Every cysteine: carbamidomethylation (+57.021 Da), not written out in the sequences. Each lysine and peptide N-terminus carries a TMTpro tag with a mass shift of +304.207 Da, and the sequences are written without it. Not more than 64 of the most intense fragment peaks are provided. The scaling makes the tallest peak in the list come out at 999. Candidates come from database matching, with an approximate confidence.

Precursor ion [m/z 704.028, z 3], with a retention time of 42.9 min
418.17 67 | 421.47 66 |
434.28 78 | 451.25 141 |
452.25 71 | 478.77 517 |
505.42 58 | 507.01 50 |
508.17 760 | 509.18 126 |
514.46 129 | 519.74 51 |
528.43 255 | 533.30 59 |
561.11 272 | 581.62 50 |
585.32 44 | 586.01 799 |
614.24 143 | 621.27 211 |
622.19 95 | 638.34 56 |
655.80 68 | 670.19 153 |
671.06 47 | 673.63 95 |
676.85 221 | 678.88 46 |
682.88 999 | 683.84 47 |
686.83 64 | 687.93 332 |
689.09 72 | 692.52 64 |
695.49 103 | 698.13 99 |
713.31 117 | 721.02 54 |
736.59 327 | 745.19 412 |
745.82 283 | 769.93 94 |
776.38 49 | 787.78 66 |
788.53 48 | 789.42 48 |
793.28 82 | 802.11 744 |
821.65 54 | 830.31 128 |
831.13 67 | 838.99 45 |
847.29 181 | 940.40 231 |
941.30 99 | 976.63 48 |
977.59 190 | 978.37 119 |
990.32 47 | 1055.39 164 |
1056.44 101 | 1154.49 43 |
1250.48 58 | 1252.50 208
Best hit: EVHGNDVDGM(+15.99)DLGK
Match probability: 0.99
Chemical formula: C76[13C]14H146N20[15N]4O31S
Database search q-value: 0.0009
From protein: Myozenin-2 (MYOZ2, Q9NPC6)
Protein positions: 21-34
Neutral mass: 2109.062 Da
Order taken from the database: G4-D6, V7-D8
Explained peaks:
* 451.25 = y1
* 478.77 = b6^2
* 508.17 = y2
* 509.18 = y2 M+1
* 528.43 = y7^2 or b7^2
* 533.30 = b2
* 586.01 = b8^2
* 614.24 = b9^2
* 621.27 = y3
* 622.19 = y3 M+1
* 670.19 = b3
* 671.06 = b3 M+1
* 687.93 = b10^2
* 698.13 = prec-18^3
* 745.19 = b11^2
* 793.28 = b12-17^2 or b12-18^2
* 802.11 = b12^2
* 838.99 = y13^2
* 940.40 = y6
* 941.30 = y6 M+1
* 1055.39 = y7 or b7
* 1154.49 = y8
* 1252.50 = y9-17

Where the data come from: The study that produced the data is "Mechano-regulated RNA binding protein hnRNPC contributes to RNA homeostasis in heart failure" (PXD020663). The origin of the sample is Homo sapiens. The protease used was trypsin. MS/MS on Orbitrap Fusion Lumos, fragmentation by CID. Fragments were measured at unit resolution, so match them within 0.5 m/z.